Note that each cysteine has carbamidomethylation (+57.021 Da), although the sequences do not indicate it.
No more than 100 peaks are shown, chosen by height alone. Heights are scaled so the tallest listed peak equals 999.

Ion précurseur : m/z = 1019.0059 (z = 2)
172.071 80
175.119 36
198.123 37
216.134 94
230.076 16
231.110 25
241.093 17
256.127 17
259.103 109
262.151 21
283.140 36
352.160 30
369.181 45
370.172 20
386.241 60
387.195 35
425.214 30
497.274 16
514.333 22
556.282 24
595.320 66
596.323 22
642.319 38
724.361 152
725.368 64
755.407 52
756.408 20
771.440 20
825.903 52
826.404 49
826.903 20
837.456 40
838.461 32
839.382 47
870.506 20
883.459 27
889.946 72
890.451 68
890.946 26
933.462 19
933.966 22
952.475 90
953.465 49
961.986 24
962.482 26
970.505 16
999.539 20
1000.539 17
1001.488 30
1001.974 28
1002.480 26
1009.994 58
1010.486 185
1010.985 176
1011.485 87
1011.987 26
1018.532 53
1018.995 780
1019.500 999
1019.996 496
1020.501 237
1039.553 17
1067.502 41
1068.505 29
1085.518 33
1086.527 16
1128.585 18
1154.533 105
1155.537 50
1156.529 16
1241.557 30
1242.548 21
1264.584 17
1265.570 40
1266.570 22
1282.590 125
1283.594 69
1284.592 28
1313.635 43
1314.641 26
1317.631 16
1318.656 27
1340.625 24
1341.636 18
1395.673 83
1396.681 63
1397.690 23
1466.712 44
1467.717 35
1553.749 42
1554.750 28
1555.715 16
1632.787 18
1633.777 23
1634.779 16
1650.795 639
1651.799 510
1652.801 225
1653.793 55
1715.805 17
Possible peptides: {"NGSKPSAIQSDIDEGLYSR": "high"}
Molecular formula: C85H137N25O33; Mass error: +7.9 ppm; Backbone bonds with an ion: 17 of 18; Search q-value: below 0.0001; From protein: E1 ubiquitin-activating enzyme (A0A7M7T829); Location: 39-57; Protein's organism: Nasonia vitripennis; Measured neutral mass: 2035.997 Da; Stretches of unproven order: G15-L16
Fragment ions:
| m/z | ion |
|---|---|
| 1019.500 | parent(2+) M+1 |
| 1018.995 | parent(2+) |
| 1650.795 | y15 |
| 1651.799 | y15 M+1 |
| 1019.996 | parent(2+) M+2 |
| 1020.501 | parent(2+) M+3 |
| 1652.801 | y15 M+2 |
| 1010.486 | parent-NH3(2+) |
| 1010.985 | parent-NH3(2+) M+1 |
| 724.361 | y6 |
| 1282.590 | y11 |
| 259.103 | b3 |
| 1154.533 | y10 |
| 216.134 | int. SK |
| 952.475 | y8 |
| 1011.485 | parent-NH3(2+) M+2 |
| 1395.673 | y12 |
| 172.071 | b2 |
| 889.946 | y16(2+) |
| 1283.594 | y11 M+1 |
| 890.451 | y16(2+) M+1 |
| 595.320 | y5 |
| 725.368 | y6 M+1 |
| 1396.681 | y12 M+1 |
| 1009.994 | parent-H2O(2+) |
| 1653.793 | y15 M+3 |
| 825.903 | y15(2+) |
| 755.407 | b8 |
| 1155.537 | y10 M+1 |
| 953.465 | b10-NH3 |
| 826.404 | y15(2+) M+1 |
| 839.382 | y7 |
| 1466.712 | y13 |
| 1313.635 | b13 |
| 1553.749 | y14 |
| 1067.502 | y9 |
| 1265.570 | y11-NH3 |
| 642.319 | b7 |
| 198.123 | int. SK-H2O |
| 175.119 | y1 |
| 1467.717 | y13 M+1 |
| 387.195 | b4 |
| 1085.518 | b11 |
| 425.214 | y3 |
| 1068.505 | y9 M+1 |
| 1554.750 | y14 M+1 |
| 1284.592 | y11 M+2 |
| 883.459 | b9 |
| 1011.987 | parent-NH3(2+) M+3 |
| 1314.641 | b13 M+1 |
| 890.946 | y16(2+) M+2 |
| 962.482 | y18(2+) M+1 |
| 231.110 | a3 |
| 961.986 | y18(2+) |
| 1633.777 | y15-NH3 |
| 1397.690 | y12 M+2 |
| 596.323 | y5 M+1 |
| 1266.570 | y11-NH3 M+1 |
| 933.966 | y17(2+) M+1 |
| 262.151 | y2 |
| 370.172 | b4-NH3 |
| 756.408 | b8 M+1 |
| 826.903 | y15(2+) M+2 |
| 933.462 | y17(2+) |
| 1632.787 | y15-H2O |
| 241.093 | b3-H2O |
| 1264.584 | y11-H2O |
| 256.127 | int. PSA |
| 1634.779 | y15-NH3 M+1 |
| 1086.527 | b11 M+1 |
| 970.505 | b10 |
| 497.274 | int. PSAIQ |

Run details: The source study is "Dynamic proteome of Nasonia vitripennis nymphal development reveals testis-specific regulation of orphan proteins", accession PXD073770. Sample from Nasonia vitripennis. The protease here was trypsin. The instrument in this experiment was Q Exactive HF.